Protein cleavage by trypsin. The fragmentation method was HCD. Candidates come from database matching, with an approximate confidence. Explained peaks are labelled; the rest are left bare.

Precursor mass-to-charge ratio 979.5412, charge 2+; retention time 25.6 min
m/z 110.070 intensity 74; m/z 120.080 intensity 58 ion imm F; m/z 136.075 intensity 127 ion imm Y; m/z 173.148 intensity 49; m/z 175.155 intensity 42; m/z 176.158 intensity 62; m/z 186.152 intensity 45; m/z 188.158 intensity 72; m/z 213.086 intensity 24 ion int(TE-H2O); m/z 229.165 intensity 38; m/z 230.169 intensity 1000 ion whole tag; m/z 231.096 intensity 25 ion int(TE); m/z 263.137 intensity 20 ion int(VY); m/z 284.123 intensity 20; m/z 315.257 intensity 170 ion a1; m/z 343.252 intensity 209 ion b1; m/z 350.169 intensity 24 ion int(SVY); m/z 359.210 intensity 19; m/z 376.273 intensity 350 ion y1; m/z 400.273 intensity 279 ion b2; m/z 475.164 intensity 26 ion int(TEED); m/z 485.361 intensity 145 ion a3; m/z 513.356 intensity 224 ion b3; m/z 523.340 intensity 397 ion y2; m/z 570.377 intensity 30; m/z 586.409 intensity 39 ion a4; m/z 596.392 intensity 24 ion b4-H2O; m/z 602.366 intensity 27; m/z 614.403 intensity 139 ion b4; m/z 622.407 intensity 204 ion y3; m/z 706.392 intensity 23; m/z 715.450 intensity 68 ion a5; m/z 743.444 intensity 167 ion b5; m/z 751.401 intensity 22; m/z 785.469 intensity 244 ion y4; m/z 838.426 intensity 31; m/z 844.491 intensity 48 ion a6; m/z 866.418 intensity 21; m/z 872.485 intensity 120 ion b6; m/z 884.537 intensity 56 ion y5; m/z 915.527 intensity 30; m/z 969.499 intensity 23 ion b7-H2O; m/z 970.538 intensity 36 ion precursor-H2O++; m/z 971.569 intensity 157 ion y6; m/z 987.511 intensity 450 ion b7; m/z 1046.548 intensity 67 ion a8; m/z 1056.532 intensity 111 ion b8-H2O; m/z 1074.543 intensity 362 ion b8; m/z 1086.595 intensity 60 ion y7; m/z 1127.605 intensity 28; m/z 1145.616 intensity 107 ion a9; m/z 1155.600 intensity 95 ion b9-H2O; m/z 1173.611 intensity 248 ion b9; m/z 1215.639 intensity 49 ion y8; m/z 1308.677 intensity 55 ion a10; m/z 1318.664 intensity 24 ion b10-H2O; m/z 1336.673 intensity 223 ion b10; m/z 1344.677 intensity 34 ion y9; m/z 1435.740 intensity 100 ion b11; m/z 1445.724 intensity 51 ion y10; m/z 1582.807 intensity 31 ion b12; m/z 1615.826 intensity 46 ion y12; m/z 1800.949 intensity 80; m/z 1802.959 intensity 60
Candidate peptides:
* [+229.1629]-LGLTEEDSVYVFK[+229.1629] 99%
Modifications: a TMT 6/10/11-plex tag on the N-terminus and a TMT 6/10/11-plex tag on K13 | Theoretical neutral mass: 1957.0814 Da | Mass error: -6.9 ppm | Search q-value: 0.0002 | Observed mass: 1957.068 Da